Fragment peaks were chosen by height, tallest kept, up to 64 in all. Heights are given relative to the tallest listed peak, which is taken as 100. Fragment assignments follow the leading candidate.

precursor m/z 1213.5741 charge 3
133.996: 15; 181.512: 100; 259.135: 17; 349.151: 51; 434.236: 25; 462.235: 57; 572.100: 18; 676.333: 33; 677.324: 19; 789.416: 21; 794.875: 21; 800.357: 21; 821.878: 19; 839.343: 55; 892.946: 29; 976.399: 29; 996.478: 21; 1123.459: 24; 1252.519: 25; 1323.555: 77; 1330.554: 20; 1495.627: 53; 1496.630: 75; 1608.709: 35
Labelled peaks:
* 349.151 = b3+
* 462.235 = b4+
* 676.333 = b6+
* 789.416 = b7+
* 794.875 = b14++
* 839.343 = y7+
* 892.946 = b16-H2O++
* 976.399 = y8+
* 1123.459 = y9+
* 1252.519 = y10+
* 1323.555 = y11+
* 1495.627 = y13+
* 1496.630 = y13+ isotope
* 1608.709 = y14+
Candidate: SFNIVDIKPANMEELTEVITAAEFHPNSC(cam)NTF, 0.90
Elemental formula: C160H244N40O53S2
Organism: Homo sapiens
Measured neutral mass: 3637.700 Da
Termini: one end was not made by the enzyme
Stretches of unproven order: S1-N3, V5-D6, K8-E14, L15-V18, T20-A21, P26-F32

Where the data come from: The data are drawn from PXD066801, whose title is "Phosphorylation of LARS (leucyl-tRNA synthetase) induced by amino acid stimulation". Origin (species): Homo sapiens. Digest: trypsin. Measured on Orbitrap Eclipse.